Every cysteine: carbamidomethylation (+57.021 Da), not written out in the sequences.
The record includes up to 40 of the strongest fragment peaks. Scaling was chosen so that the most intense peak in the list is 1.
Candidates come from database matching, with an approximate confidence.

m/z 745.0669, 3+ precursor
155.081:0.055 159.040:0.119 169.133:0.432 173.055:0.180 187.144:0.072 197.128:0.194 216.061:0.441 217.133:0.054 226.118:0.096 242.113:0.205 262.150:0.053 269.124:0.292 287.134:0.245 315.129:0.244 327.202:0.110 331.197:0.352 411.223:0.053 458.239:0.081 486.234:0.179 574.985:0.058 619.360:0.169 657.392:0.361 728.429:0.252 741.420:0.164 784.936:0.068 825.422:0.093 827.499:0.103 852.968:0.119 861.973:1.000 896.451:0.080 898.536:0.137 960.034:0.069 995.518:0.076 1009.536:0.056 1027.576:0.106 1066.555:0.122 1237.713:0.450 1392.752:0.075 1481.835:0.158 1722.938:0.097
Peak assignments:
m/z 155.081: int. PG
m/z 159.040: b1
m/z 169.133: int. VP-CO
m/z 197.128: int. VP
m/z 216.061: b2
m/z 242.113: int. PGS
m/z 287.134: a3
m/z 315.129: b3
m/z 327.202: int. PTK
m/z 331.197: y3
m/z 411.223: int. PLEA
m/z 486.234: int. PGSPF
m/z 619.360: y12++
m/z 657.392: y6
m/z 728.429: y7
m/z 741.420: y14++
m/z 784.936: y15++
m/z 827.499: y8
m/z 852.968: y17-H2O++
m/z 861.973: y17++
m/z 898.536: y9
m/z 960.034: y19++
m/z 1027.576: y10
m/z 1237.713: y12
m/z 1481.835: y14
m/z 1722.938: y17
Assignment: [+43.0058]-DGVPVPGSPFPLEAVAPTKPSK - firm, 99%
Modifications: carbamylation on the N-terminus | Formula: C102H161N25O31 | Protein's organism: Homo sapiens | Observed mass: 2232.179 Da | Residues whose order the peaks leave open: P4-V5, P6-G7, P9-F10, P11-L12, P17-K19, P20-K22

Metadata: The sample originates from Homo sapiens. Sample conditions: material: saphenous vein tissue; clinical group: normal saphenous vein; extract: 4 M guanidine hydrochloride extract. Fragmentation type: HCD.